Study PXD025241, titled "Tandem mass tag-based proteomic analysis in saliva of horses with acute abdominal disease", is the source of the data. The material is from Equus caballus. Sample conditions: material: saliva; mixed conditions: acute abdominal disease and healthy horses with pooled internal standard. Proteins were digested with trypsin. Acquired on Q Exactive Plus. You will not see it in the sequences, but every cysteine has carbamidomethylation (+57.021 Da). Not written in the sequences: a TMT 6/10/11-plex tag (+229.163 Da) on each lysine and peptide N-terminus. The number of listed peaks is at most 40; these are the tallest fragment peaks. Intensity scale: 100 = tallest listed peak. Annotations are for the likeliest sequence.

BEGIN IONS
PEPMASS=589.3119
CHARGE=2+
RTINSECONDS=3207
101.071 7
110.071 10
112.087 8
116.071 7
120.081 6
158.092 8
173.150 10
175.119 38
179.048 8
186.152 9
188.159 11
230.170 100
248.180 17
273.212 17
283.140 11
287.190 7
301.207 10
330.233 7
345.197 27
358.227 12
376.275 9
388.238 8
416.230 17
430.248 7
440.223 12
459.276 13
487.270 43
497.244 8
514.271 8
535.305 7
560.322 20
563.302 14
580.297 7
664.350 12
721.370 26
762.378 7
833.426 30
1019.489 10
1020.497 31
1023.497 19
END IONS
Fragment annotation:
y1: 175.12
y5: 514.27
y8: 833.43
b1: 345.20
b2: 416.23
b3: 563.30
b4: 664.35
b5: 721.37
y1-17: 158.09
y4-17: 440.22
y5-17: 497.24
a2: 388.24
a3: 535.31
int PGQ: 283.14
imm Q: 101.07
imm R-17: 112.09
imm F: 120.08
cleaved tag: 230.17
Top hit: DAFTGPGQR
Assignment confidence: near certain, 99%
Modifications: only the fixed ones | Formula: C48[13C]4H81N14[15N]O16 | Theoretical neutral mass: 1176.6090 Da | Precursor error: +0.2 ppm | Matched intensity: 55% | Bonds covered: 6 of 8 | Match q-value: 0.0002 | Source protein: Ig mu chain C region (IGHM, A0A3Q2H908) | Taxon: Equus caballus | Precursor neutral mass: 1176.609 Da | Residues the ladder does not order: P6-Q8